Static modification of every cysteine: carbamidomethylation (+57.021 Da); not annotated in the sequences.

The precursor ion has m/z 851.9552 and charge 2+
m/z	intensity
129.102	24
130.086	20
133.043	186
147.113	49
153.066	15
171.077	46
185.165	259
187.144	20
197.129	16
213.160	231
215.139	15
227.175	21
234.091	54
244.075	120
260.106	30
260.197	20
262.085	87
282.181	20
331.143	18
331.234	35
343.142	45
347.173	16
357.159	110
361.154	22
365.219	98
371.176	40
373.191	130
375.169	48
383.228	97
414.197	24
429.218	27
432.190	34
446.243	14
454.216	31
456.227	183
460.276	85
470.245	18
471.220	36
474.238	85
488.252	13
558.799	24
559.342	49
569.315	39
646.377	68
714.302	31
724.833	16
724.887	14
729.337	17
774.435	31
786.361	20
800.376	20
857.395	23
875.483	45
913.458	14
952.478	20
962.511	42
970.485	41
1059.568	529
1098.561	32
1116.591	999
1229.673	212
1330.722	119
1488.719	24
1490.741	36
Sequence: IVCTIGPSTQSVEALK
Assignment confidence: 99%
Close rivals: none in contention
Modifications: only the fixed ones; Precursor error: -0.7 ppm; Bonds covered: 14 of 15; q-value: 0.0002
Labelled peaks:
  129.102 y1-H2O
  130.086 y1-NH3
  133.043 immonium C(cam)
  147.113 y1
  185.165 a2
  187.144 internal TI-CO
  197.129 internal TI-H2O
  213.160 b2
  215.139 internal TI
  234.091 internal CT-CO
  244.075 internal CT-H2O
  260.106 internal VC
  260.197 y2
  262.085 internal CT
  331.234 y3
  343.142 internal VCT-H2O
  357.159 internal CTI-H2O
  361.154 internal VCT
  373.191 b3
  375.169 internal CTI
  414.197 internal PSTQ
  432.190 internal CTIG
  446.243 a4
  456.227 b4-H2O
  460.276 y4
  474.238 b4
  558.799 y11++
  559.342 y5
  569.315 b5-H2O
  646.377 y6
  774.435 y7
  875.483 y8
  962.511 y9
  1059.568 y10
  1116.591 y11
  1229.673 y12
  1330.722 y13
  1490.741 y14

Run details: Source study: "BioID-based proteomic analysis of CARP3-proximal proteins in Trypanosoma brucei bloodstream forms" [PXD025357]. This one is from Trypanosoma brucei. Conditions of this sample: material: cells; time: bloodstream form. Protease for the digest: trypsin. Data acquired on Q Exactive. Note that fragments of known charge are reported as if singly charged.